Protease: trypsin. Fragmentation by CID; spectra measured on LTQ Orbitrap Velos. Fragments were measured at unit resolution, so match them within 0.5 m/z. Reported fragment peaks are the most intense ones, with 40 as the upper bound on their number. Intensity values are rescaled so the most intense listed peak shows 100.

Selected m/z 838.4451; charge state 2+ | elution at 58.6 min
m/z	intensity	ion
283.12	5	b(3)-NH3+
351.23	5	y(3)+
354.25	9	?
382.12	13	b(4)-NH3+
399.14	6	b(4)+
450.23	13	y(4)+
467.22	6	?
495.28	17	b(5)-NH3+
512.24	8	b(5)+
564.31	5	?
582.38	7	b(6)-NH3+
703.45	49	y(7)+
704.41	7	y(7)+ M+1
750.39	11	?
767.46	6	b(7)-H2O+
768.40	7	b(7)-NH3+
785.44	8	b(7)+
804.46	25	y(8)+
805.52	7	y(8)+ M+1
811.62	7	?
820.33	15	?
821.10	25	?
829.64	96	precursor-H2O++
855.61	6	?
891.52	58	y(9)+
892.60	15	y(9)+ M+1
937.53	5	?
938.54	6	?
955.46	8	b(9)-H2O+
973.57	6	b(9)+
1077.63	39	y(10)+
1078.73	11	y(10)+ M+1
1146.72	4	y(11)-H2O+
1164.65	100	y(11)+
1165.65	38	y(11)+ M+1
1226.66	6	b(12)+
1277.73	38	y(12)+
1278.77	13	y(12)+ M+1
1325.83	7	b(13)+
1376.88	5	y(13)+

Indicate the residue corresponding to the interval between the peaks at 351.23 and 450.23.
For a gap of 99.00, the match is valine (V), with residue mass 99.07.

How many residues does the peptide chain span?
Length: 16 residues.

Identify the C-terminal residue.
The residue is lysine (K).

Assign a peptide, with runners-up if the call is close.
QGNVISWSTPGVVGFK
Assignment confidence: 0.99

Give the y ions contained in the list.
y3, y4, y7, y8, y9, y10, y11, y12 and y13.